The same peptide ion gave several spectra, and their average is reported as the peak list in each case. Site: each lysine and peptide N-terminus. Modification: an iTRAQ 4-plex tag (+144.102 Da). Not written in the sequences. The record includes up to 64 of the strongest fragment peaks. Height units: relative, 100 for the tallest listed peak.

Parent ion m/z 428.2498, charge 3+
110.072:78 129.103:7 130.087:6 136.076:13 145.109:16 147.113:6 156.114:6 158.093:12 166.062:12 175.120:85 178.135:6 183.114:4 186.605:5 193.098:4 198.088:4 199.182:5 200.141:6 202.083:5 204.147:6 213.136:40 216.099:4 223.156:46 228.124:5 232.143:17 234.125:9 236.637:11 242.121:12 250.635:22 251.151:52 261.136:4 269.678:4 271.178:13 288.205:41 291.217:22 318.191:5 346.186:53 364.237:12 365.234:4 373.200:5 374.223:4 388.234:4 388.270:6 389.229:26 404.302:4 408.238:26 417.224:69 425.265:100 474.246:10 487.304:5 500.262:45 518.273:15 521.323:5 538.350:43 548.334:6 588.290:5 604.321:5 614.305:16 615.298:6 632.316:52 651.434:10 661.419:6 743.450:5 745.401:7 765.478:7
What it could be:
1. SNATNLIHIR (prob. 99%)
Calculated monoisotopic mass: 1281.7275 Da | Share of listed intensity explained: 80% | Residues whose order the peaks leave open: none
Peak labels: y1+ at 175.120, y2+ at 288.205, y3+ at 425.265, y3++ at 213.136, y4+ at 538.350, y4++ at 269.678, y5+ at 651.434, y6+ at 765.478, b1+ at 232.143, b2+ at 346.186, b3+ at 417.224, b4+ at 518.273, b5+ at 632.316, b6+ at 745.401, y1-NH3+ at 158.093, y2-NH3+ at 271.178, y3-NH3+ at 408.238, y4-NH3+ at 521.323, b4-H2O+ at 500.262, b5-H2O+ at 614.305, a1+ at 204.147, a2+ at 318.191, a3+ at 389.229, a5+ at 604.321, int. TN-H2O at 198.088, int. TN at 216.099, int. IH-CO at 223.156, int. IH at 251.151, int. LIH at 364.237, Imm-H at 110.072, intact tag at 145.109, int. LIH M+1 at 365.234

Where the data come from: Biological source: Plasmodium falciparum. The technique used to fragment the peptides was HCD.